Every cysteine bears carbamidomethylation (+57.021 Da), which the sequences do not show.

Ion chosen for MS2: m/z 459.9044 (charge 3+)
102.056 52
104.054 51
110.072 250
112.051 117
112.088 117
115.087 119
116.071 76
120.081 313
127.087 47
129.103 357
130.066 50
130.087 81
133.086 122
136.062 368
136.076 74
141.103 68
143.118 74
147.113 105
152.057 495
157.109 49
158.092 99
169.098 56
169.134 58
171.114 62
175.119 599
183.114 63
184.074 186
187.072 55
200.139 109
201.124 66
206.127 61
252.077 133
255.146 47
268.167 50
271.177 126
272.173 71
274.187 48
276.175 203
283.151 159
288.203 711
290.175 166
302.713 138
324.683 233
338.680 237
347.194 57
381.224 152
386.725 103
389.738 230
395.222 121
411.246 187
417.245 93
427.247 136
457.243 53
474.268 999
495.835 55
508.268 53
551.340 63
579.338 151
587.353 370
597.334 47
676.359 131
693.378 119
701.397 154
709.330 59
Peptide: S(+79.97)GRKPANLGEIR
Posterior probability: 0.99
Mods: phosphorylation on S1
Intensity explained: 49%
Bonds covered: 7 of 11
Species: Neurospora crassa
Observed mass: 1376.691 Da
Peak annotations:
102.056 52 immonium E
104.054 51 none
110.072 250 none
112.051 117 none
112.088 117 immonium R-17
115.087 119 none
116.071 76 none
120.081 313 none
127.087 47 none
129.103 357 none
130.066 50 none
130.087 81 none
133.086 122 none
136.062 368 none
136.076 74 none
141.103 68 int. PA-28
143.118 74 int. LG-28
147.113 105 none
152.057 495 none
157.109 49 y1-18
158.092 99 y1-17
169.098 56 int. PA
169.134 58 none
171.114 62 int. LG
175.119 599 y1
183.114 63 none
184.074 186 none
187.072 55 int. GE
200.139 109 none
201.124 66 none
206.127 61 b4-98(2+)
252.077 133 none
255.146 47 none
268.167 50 none
271.177 126 y2-17
272.173 71 none
274.187 48 none
276.175 203 none
283.151 159 b3-98
288.203 711 y2
290.175 166 b6-98(2+)
302.713 138 none
324.683 233 none
338.680 237 none
347.194 57 b7-98(2+)
381.224 152 none
386.725 103 y7(2+)
389.738 230 none
395.222 121 none
411.246 187 b4-98
417.245 93 y3
427.247 136 p-98(3+)
457.243 53 y4-17
474.268 999 y4
495.835 55 none
508.268 53 none
551.340 63 none
579.338 151 b6-98
587.353 370 y5
597.334 47 y11-17(2+)
676.359 131 none
693.378 119 b7-98
701.397 154 y6
709.330 59 none

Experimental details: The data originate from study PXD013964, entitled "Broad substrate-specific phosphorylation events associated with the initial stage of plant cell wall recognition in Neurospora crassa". In terms of species, the sample is from Neurospora crassa. Recorded for this sample: strain: FGSC 2489; genotype: wild type; medium: Vogel's salts, pre-grown on 2% sucrose; treatment: D-xylose; dose: 2 mM; time: 2 minute; extract: IMAC phosphopeptide enrichment. Digest: trypsin. Spectra were acquired on Q Exactive.